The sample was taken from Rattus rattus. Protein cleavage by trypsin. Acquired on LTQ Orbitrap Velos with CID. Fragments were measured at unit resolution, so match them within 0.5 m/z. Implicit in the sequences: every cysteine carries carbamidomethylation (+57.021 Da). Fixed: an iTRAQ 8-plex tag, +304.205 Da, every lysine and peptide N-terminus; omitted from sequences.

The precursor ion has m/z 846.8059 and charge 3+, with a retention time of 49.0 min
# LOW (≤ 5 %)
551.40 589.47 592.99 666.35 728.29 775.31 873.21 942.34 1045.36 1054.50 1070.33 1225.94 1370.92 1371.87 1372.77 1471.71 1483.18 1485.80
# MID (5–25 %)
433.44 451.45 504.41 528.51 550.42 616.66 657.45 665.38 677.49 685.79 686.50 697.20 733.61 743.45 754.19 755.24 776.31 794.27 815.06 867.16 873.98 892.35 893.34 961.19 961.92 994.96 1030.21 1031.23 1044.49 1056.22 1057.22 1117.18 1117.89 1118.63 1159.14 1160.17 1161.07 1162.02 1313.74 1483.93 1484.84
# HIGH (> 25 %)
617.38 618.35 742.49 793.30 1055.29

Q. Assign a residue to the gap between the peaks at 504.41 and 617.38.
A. The two peaks differ by 112.97; this matches leucine or isoleucine (L/I), residue mass 113.08.

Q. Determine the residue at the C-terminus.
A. Lysine, i.e. K.

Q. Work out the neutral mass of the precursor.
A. Multiplying (m/z − 1.00728) by 3 gives a neutral mass of 2537.396 Da.

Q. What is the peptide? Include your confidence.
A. QAIPLDQNEGIYVQDVK (prob. 0.99)

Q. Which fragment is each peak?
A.
mz,ion
451.45,y1
504.41,b2
528.51,y6^2
550.42,y2
551.40,y2+i
589.47,a3
592.99,b8^2
617.38,b3
618.35,b3+i
657.45,b9^2
665.38,y3
666.35,y3+i
685.79,b10^2
733.61,b11-H2O^2
742.49,b11^2
793.30,y4
794.27,y4+i
815.06,b12-H2O^2
892.35,y5
893.34,y5+i
961.92,y14^2
994.96,b15^2
1055.29,y6
1056.22,y6+i
1313.74,b9
1483.93,b11
1484.84,b11+i

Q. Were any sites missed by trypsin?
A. There are none.

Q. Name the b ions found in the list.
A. b2, b3, b8, b9, b10, b11 and b15.

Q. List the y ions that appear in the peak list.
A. y1, y2, y3, y4, y5, y6 and y14.

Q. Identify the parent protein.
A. Major vault protein (Mvp, Q62667, Rattus norvegicus), residues 378 to 394.